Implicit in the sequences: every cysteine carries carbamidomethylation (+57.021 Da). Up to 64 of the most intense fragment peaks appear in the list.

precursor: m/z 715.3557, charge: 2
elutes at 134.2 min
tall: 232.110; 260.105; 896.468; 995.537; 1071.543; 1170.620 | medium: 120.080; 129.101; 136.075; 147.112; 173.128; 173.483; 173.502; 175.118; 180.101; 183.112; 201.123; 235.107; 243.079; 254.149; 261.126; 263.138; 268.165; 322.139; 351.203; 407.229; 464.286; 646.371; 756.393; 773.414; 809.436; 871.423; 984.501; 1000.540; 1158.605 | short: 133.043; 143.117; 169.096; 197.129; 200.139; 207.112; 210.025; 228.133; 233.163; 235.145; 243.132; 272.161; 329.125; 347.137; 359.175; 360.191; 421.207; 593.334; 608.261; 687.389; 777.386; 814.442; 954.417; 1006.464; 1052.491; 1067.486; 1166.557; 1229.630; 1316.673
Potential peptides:
  VCVSLDYELGFK, 99%
Calculated mass: 1428.6959 Da
Precursor error: +0.7 ppm
Bond coverage: 9 of 11
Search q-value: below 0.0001
Taxon: Mus musculus
Order not fixed by the main ion series: V1-C2, G10-F11
Ions assigned:
- Imm-F, 120.080
- y1-H2O, 129.101
- Imm-C(cam), 133.043
- Imm-Y, 136.075
- y1, 147.112
- internal SL-CO, 173.128
- internal SL-H2O, 183.112
- internal SL, 201.123
- a2, 232.110
- internal EL, 243.132
- b2, 260.105
- internal CVS, 347.137
- y3, 351.203
- b3, 359.175
- y4, 464.286
- y5, 593.334
- y6, 756.393
- y7, 871.423
- y8, 984.501
- y9, 1071.543
- y10, 1170.620

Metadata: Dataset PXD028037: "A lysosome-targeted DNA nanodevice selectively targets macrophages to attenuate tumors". This sample is of Mus musculus origin. Enzymatic digestion was performed using trypsin. The fragmentation method was HCD, and the measurements were made on Orbitrap Fusion Lumos.